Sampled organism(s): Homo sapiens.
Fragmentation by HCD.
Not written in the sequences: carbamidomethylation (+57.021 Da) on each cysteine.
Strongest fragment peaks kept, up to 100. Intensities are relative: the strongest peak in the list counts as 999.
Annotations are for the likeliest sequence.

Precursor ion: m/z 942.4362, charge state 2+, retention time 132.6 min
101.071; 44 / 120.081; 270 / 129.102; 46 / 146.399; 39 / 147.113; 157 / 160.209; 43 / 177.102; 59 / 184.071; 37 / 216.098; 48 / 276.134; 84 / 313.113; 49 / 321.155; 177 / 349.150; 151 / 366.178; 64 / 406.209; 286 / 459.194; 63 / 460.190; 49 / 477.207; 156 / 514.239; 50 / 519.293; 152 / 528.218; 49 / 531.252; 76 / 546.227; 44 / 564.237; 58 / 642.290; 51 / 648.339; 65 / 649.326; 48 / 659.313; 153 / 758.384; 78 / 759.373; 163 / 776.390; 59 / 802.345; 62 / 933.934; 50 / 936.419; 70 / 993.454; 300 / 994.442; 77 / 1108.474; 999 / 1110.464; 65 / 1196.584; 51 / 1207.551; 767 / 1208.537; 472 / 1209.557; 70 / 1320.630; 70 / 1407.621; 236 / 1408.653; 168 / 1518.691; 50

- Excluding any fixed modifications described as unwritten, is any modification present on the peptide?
  Yes. To be listed: deamidation on N9.

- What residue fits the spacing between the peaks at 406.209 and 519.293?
  The gap equals 113.084 and corresponds to leucine or isoleucine (L/I), which has a residue mass of 113.084.

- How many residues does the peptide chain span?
  Its length is 17 residues.

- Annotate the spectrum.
  1108.47 (b11+) | 1207.55 (y10+) | 993.45 (y8+) | 406.21 (y3+) | 120.08 (F immonium) | 321.16 (a4+) | 759.37 (b8-NH3+) | 147.11 (y1+) | 477.21 (b5+) | 659.31 (b7-H2O+) | 519.29 (y4+) | 349.15 (b4+) | 276.13 (FQ internal) | 758.38 (b8-H2O+) | 936.42 (y7+) | 1320.63 (y11+) | 648.34 (y5+) | 459.19 (b5-H2O+) | 776.39 (b8+) | 564.24 (b6+) | 1518.69 (y13-NH3+) | 933.93 (precursor-NH3++) | 460.19 (b5-NH3+) | 216.10 (QS internal) | 129.10 (y1-H2O+) | 101.07 (Q immonium) | 546.23 (b6-H2O+) | 184.07 (b3-H2O+)

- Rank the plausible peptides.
  1) GSGFQSIVN[+0.9840]GCQEICVK, 98%

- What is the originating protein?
  3-ketoacyl-CoA thiolase, mitochondrial (ACAA2, P42765), residues 93 to 109.

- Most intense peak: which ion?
  It is b11+ at m/z 1108.474: the first 11 residues (GSGFQSIVNGC), charge 1+.

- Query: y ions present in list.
  y1, y3, y4, y5, y7, y8, y10 and y11.